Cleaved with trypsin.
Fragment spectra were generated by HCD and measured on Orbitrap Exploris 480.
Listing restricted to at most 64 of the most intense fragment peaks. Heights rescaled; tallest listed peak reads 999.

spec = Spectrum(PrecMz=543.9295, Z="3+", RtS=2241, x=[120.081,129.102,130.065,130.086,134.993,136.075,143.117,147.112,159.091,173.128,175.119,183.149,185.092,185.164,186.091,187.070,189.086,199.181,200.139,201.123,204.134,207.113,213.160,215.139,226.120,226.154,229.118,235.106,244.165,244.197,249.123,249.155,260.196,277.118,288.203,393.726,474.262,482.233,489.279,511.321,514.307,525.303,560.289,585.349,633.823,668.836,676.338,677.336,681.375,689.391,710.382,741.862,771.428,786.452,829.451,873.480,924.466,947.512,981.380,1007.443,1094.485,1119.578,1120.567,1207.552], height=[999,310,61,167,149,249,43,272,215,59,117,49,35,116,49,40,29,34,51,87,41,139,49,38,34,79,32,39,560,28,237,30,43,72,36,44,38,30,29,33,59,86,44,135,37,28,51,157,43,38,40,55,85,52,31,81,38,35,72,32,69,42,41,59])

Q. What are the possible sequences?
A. FESFGDSSREDLIK [very strong, 99%]

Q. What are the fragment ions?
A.
imm F	120.08
y1-H2O	129.10
y1	147.11
a2	249.12
y1-NH3	130.09
y12^2	677.34
b2	277.12
y13^2	741.86
y10^2	560.29
y2	260.20
y10	1119.58
y8^2	474.26
y11^2	633.82
y8	947.51
Another precursor seems to contribute: EDVRPIFWANRPK (3+, m/z 543.30): y2 244.17, y4 514.31, y5 585.35, b6 710.38, y6 771.43